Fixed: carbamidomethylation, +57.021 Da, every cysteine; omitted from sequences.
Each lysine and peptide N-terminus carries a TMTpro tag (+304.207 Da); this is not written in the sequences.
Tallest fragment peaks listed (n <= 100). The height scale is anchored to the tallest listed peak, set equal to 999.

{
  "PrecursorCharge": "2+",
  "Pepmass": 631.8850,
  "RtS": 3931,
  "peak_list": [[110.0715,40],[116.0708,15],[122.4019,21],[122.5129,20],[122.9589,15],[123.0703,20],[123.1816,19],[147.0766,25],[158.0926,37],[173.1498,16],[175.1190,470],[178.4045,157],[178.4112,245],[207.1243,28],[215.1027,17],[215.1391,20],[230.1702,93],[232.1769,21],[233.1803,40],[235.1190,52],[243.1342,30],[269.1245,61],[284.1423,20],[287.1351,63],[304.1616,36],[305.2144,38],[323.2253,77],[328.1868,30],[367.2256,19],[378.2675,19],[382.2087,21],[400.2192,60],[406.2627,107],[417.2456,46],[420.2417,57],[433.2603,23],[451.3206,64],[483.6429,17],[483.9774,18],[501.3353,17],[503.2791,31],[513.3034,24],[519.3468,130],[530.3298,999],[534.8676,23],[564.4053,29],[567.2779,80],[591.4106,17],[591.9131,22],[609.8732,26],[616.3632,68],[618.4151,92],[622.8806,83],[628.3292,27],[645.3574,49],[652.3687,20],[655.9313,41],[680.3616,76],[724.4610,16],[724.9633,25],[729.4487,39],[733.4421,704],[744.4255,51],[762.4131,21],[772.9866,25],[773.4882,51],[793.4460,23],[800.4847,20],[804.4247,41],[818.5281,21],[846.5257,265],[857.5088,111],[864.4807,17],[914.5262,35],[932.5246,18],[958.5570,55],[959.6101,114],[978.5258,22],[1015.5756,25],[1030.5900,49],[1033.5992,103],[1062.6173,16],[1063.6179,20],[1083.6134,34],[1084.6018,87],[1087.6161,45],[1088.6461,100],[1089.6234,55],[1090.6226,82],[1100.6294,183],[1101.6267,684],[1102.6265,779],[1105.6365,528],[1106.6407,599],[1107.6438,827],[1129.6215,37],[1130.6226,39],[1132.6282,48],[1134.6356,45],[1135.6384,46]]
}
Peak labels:
y1 +R: 175.12
y2 +E: 304.16
y3 +L: 417.25
y4 +I: 530.33
y5 +D: 645.36
y6 +V: 744.43
y7 +I: 857.51
b1 +T: 406.26
b2 +I: 519.35
b3 +V: 618.42
b4 +D: 733.44
b5 +I: 846.53
b6 +L: 959.61
b7 +E: 1088.65
y1-NH3: 158.09
y2-NH3: 287.14
y3-NH3: 400.22
y4-NH3: 513.30
y5-NH3: 628.33
b2-H2O: 501.34
a1: 378.27
a5: 818.53
precursor-H2O++: 622.88
internal-IVD: 328.19
intact tag: 305.21
Assignment: TIVDILER (0.99)
Modifications: only the fixed ones; Error: -0.9 ppm; Backbone bonds with an ion: 7 of 7; Species: Homo sapiens; Measured neutral mass: 1261.755 Da

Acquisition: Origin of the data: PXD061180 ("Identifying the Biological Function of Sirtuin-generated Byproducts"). The origin of the sample is Homo sapiens. Experimental condition: strain: HCT116; material: cell lysate; extract: soluble fraction after 48-58 °C heat gradient; multiplexed treatments: water control, O-acetyl-ADP-ribose, ADP-ribose, nicotinamide, NAD, AMP (1 mM each). Proteolytic enzyme: trypsin. Instrument: Orbitrap Fusion Lumos, HCD.